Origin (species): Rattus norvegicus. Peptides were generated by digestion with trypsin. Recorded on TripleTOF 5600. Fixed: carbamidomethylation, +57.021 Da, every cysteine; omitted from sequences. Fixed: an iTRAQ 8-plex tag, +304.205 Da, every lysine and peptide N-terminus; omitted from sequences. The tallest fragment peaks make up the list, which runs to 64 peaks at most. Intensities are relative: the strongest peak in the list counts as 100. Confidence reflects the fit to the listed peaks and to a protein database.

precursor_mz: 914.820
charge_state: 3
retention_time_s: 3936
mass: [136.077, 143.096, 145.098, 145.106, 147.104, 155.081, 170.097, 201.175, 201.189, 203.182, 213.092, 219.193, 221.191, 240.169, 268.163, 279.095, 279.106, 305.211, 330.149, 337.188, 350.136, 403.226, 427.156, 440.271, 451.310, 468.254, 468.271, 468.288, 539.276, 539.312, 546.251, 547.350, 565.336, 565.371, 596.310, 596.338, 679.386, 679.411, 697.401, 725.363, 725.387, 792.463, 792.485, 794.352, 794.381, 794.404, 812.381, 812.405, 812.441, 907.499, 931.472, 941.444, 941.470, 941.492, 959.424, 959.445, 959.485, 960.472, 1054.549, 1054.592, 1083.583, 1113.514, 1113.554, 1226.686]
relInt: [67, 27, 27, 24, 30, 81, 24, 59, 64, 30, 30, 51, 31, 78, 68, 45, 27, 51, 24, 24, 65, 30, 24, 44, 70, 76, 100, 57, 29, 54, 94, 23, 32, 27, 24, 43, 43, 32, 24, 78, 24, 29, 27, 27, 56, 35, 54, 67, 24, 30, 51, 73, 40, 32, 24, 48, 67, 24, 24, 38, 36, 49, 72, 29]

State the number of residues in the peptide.
Residues: 19.

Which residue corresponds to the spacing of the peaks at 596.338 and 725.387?
The interval measures 129.049 and matches glutamate (E), residue mass 129.043.

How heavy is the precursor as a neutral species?
The expression (m/z − 1.00728) × 3 evaluates to 2741.438 Da.

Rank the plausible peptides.
* YAGESFPGIYDALFDINNK (99%)

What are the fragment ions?
468.271: b1
1113.554: b8
451.310: y1
136.077: imm. Y
812.405: b5
959.485: b6
350.136: internal YDA
539.312: b2
305.211: intact tag
596.338: b3
941.470: b6-H2O
1054.592: y6
794.404: b5-H2O
679.411: y3
907.499: y5
792.485: y4
565.371: y2
725.387: b4
547.350: y2-H2O

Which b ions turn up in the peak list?
b1, b2, b3, b4, b5, b6 and b8.

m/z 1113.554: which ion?
m/z 1113.554 is identified as b8, representing the first 8 residues (YAGESFPG), charge 1+.

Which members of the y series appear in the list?
y1, y2, y3, y4, y5 and y6.